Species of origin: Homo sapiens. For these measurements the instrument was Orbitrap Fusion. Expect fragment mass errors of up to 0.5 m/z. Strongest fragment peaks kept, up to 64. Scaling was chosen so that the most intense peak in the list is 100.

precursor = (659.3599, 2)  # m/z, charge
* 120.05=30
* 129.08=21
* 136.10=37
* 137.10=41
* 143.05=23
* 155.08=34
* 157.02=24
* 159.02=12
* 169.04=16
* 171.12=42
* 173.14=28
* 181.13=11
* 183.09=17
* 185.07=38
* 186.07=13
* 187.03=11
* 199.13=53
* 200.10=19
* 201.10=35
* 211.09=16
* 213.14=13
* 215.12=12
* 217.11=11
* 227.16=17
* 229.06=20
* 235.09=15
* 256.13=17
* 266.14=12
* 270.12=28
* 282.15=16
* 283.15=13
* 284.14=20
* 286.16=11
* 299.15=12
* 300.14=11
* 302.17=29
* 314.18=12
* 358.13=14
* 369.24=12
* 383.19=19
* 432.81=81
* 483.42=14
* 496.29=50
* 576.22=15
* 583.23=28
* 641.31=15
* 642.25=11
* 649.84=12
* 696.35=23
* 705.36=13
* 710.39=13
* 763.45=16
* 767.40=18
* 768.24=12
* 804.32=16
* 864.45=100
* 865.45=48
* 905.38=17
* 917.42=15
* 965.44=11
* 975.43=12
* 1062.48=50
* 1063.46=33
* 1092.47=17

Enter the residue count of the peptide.
Residues: 13.

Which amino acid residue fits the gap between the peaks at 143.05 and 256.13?
The step is 113.08; leucine or isoleucine (L/I) has residue mass 113.08 and matches it.

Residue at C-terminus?
Lysine (K)

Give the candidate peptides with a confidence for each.
- AALPTPALSPEDK[Label:13C(6)15N(2)] [confident, 99%]

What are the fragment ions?
155.08,y1
270.12,y2
496.29,y4
583.23,y5
696.35,y6
767.40,y7
864.45,y8
432.81,y8++
965.44,y9
483.42,y9++
1062.48,y10
143.05,b2
256.13,b3
137.10,y1-H2O
865.45,y8 13C
1063.46,y10 13C

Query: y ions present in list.
y1, y2, y4, y5, y6, y7, y8, y9 and y10.

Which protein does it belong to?
Tyrosine-protein phosphatase non-receptor type 23 (PTPN23, Q9H3S7), residues 538 to 550.

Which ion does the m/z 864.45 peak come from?
Ion: y8. m/z: 864.45. Corresponds to the last 8 residues (PALSPEDK), charge 1+.

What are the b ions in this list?
b2 and b3.